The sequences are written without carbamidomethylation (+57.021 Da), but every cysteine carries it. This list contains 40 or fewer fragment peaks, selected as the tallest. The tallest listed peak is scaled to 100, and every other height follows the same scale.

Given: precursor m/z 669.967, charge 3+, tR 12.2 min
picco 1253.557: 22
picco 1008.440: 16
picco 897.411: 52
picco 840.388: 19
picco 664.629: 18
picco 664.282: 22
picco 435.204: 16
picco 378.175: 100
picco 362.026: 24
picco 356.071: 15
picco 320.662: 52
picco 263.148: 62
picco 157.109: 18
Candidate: RRPDDDNNQGGGGHNWGR
Confidence: 0.90
Elemental formula: C79H118N34O29
Theoretical neutral mass: 2006.8804 Da
Matched intensity: 78%
Cleavages seen: 6 of 17
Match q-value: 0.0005
Protein: Derlin (DPMN_162633, A0A9D4ITS5)
Location: 225-242
Organism: Dreissena polymorpha
Peak labels: 157.109 = b_2++, 263.148 = b_4++, 320.662 = b_5++, 378.175 = b_6++, 840.388 = y_8, 897.411 = y_9, 1008.440 = y_10-NH3, 1253.557 = y_12

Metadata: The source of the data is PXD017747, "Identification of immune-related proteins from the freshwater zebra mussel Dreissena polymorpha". Source organism: Dreissena polymorpha. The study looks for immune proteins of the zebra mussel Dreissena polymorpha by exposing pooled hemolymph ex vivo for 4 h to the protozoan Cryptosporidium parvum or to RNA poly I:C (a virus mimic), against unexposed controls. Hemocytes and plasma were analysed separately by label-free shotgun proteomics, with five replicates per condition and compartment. Digestion enzyme: trypsin. The instrument in this experiment was Q Exactive HF.